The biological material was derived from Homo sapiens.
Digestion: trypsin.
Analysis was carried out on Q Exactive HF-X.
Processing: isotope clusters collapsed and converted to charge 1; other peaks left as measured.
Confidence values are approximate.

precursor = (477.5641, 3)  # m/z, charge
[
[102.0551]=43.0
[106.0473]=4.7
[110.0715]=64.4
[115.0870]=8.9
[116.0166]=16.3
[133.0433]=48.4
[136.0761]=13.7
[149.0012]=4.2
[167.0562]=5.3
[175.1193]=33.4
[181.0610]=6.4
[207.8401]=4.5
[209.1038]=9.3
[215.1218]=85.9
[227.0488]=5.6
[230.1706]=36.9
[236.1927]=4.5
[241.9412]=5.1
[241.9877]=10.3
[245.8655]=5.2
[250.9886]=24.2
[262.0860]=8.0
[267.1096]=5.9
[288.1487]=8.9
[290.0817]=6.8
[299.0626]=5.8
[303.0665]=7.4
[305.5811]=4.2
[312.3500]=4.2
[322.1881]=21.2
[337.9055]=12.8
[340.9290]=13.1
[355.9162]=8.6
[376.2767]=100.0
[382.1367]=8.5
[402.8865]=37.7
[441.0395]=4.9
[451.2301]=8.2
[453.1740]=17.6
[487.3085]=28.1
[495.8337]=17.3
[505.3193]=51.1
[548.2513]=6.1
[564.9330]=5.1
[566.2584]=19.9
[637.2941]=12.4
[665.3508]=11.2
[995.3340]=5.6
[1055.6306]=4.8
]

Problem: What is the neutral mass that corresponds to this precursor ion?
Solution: With 1.00728 as the proton mass, (m/z − 1.00728) × 3 = 1429.670 Da.

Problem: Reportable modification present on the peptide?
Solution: Yes, the peptide bears carbamidomethylation on C8 and a TMT 6/10/11-plex tag on K10.

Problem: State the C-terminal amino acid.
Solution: Lysine, i.e. K.

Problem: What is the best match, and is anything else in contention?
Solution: LAHEDAEC(cam)EK(tmt) (high, 99%)

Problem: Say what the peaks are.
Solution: {"Imm-E": 102.0551, "Imm-H": 110.0715, "Imm-C(cam)": 133.0433, "intact tag": 230.1706, "b3": 322.1881, "y1": 376.2767, "int HED": 382.1367, "b4": 451.2301, "int AHED": 453.1740, "y2-H2O": 487.3085, "y2": 505.3193, "b5-H2O": 548.2513, "b5": 566.2584, "b6": 637.2941, "y3": 665.3508}

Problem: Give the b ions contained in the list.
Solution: b3, b4, b5 and b6.

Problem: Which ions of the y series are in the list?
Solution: y1, y2 and y3.

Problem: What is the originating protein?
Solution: ATP-binding cassette sub-family F member 2 (ABCF2, Q9UG63), residues 179 to 188.

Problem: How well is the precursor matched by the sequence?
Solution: The expected m/z is 477.5643, making the error -0.4 ppm.